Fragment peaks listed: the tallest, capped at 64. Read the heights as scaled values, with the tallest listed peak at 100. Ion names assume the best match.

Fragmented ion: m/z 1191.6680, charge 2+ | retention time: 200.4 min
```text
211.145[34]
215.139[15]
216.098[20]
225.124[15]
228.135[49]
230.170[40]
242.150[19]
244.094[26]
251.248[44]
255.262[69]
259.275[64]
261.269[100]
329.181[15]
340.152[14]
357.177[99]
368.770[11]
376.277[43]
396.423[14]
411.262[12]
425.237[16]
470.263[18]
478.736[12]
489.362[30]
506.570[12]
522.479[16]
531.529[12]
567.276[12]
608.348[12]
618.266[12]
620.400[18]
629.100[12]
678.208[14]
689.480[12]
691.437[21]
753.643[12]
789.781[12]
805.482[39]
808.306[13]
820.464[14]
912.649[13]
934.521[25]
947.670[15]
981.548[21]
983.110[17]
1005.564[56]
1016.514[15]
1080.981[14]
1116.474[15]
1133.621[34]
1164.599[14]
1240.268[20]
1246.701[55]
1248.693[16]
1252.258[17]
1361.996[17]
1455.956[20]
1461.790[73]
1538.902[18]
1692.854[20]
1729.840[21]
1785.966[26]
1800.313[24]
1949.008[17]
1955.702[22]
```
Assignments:
ion	m/z
b2	228.135
whole tag	230.170
a3	329.181
b3-NH3	340.152
b3	357.177
y1	376.277
internal PLIS	411.262
b4	470.263
y2	489.362
y3	620.400
y4	691.437
y5	805.482
y6	934.521
y7	1005.564
y8	1133.621
y9	1246.701
y11	1461.790
Sequence: LNELQPLISQLQAENAMLK(tmt) [99%]
Formula: C102[13C]4H181N26[15N]O32S; Precursor mass error: +1.0 ppm; Intensity explained: 39%; Organism: Mytilus galloprovincialis; Precursor neutral mass: 2381.321 Da; Residues whose order the peaks leave open: L1-N2, Q5-I8, S9-Q10

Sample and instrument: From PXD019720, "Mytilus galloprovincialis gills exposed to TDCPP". The biological material was derived from Mytilus galloprovincialis. Experimental condition: run type: fraction series; material: gills; mixed conditions: control, solvent control (acetone) and TDCPP 10 µg/L at 7 and 28 days; extract: high pH reversed-phase peptide fraction; fraction: fraction 5. Peptides were generated by digestion with trypsin. These spectra were measured on LTQ Orbitrap Elite.